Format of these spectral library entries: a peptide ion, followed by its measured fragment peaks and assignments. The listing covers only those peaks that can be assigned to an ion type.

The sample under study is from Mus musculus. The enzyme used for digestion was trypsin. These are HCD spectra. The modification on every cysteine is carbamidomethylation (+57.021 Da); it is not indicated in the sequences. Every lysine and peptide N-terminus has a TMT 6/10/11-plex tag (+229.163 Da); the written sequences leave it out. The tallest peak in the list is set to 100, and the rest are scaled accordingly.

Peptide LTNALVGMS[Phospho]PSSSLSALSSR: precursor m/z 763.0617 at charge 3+
> 104.054 14.4 "Imm-M"
> 158.093 10.7 "y1-NH3"
> 167.082 12.7 "internal PS-H2O"
> 175.119 9.7 "y1"
> 185.093 9.7 "internal PS"
> 230.171 41.3 "whole tag"
> 343.256 8.3 "b1"
> 349.184 7.9 "y3"
> 533.307 9.6 "y5"
> 558.344 41.9 "b3"
> 601.387 13.8 "a4"
> 620.339 11.0 "y6"
> 629.384 100.0 "b4"
> 733.422 8.4 "y7"
> 742.468 65.6 "b5"
> 820.452 8.8 "y8"
> 841.533 24.0 "b6"
> 898.554 13.6 "b7"
> 907.489 15.0 "y9"
> 994.512 10.8 "y10"
> 1091.568 13.7 "y11"
Confidence: 99%

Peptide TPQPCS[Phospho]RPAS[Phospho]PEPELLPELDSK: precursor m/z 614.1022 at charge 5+
> 101.072 5.0 "Imm-Q"
> 199.108 52.5 "internal PE-CO"
> 227.103 100.0 "internal PE"
> 230.171 35.0 "whole tag"
> 331.219 54.2 "b1"
> 340.187 34.2 "internal PEL"
> 376.277 39.9 "y1"
> 445.299 44.6 "y2-H2O"
> 453.269 5.8 "internal PELL"
> 455.215 5.7 "internal PELD"
> 459.262 5.0 "y6++"
> 463.309 62.6 "y2"
> 519.773 11.9 "b7-H3PO4++"
> 528.335 11.7 "a3"
> 556.331 37.5 "b3"
> 578.336 67.0 "y3"
> 687.317 14.4 "b10-H3PO4++"
> 691.422 25.6 "y4"
> 800.363 17.8 "b12-H3PO4++"
> 802.452 5.7 "y5-H2O"
> 820.460 7.0 "y5"
> 913.410 4.9 "b14-H3PO4++"
> 917.513 20.7 "y6"
Confidence: 99%